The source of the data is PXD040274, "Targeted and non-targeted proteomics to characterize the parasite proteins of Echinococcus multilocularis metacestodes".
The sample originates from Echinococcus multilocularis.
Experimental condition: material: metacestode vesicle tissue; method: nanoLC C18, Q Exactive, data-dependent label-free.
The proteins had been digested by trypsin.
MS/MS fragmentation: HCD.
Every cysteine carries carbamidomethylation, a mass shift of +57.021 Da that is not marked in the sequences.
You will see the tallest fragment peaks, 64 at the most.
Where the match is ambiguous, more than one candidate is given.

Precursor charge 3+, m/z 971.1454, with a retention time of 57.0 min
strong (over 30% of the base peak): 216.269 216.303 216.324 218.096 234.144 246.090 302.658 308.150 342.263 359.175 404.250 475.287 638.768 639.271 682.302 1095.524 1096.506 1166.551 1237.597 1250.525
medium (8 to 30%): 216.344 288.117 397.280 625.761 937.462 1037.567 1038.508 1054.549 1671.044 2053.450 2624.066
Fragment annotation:
- 218.10: a2
- 234.14: y2
- 246.09: b2
- 288.12: internal TGE
- 359.18: b3
- 397.28: internal AILV
- 404.25: y4
- 475.29: y5
- 937.46: y9
- 1038.51: y10
- 1095.52: y11
- 1237.60: y13
- 1250.53: b12
Candidate: NMITGTSQADCAILVVAAGTGEFEAGISK
Est. probability: 90%
Modified residues: only the fixed ones
Elemental formula: C123H203N33O44S2
Monoisotopic mass: 2910.4103 Da
Precursor mass error: +1.4 ppm
Backbone bonds with an ion: 10 of 28
Neutral mass: 2910.414 Da
Residues whose order the peaks leave open: N1-M2, T4-A12, I13-V16, G21-E24, G26-I27, S28-K29